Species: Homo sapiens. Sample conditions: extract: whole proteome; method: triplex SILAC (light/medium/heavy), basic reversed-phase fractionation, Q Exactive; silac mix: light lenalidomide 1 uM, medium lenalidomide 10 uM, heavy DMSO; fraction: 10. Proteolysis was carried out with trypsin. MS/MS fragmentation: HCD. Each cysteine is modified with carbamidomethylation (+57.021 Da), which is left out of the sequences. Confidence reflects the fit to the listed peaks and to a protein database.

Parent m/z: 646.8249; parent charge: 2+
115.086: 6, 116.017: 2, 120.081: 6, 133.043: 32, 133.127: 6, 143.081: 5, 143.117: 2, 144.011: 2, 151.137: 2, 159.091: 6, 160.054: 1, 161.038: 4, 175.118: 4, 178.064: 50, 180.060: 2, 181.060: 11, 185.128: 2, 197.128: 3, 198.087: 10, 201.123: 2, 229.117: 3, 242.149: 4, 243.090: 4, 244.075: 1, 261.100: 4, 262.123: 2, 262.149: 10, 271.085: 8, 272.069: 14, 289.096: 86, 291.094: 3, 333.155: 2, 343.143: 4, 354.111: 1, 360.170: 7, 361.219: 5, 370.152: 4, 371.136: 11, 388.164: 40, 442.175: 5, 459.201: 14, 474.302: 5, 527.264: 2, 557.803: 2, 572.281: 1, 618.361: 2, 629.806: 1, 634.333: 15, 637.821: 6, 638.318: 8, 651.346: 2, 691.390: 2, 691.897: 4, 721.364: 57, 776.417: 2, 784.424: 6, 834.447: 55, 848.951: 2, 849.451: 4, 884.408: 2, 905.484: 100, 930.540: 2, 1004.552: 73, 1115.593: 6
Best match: CQVALSCLVSR
ID confidence: 0.99
PTMs: only the fixed ones
Molecular formula: C52H93N17O17S2
Calculated monoisotopic mass: 1291.6377 Da
Intensity explained: 77%
Protein's organism: Homo sapiens
Order taken from the database: C1-Q2
Peaks accounted for: 905.484 -> y8, 289.096 -> b2, 1004.552 -> y9, 721.364 -> y6, 834.447 -> y7, 388.164 -> b3, 133.043 -> a1, 634.333 -> y5, 459.201 -> b4, 272.069 -> b2-NH3, 371.136 -> b3-NH3, 262.149 -> y2, 638.318 -> p-H2O(2+) isotope, 271.085 -> b2-H2O, 360.170 -> a3, 1115.593 -> y10-NH3, 637.821 -> p-H2O(2+), 442.175 -> b4-NH3, 361.219 -> y3, 474.302 -> y4, 261.100 -> a2, 370.152 -> b3-H2O, 175.118 -> y1, 185.128 -> internal-AL, 557.803 -> y10-H2O(2+), 201.123 -> internal-LS, 572.281 -> b5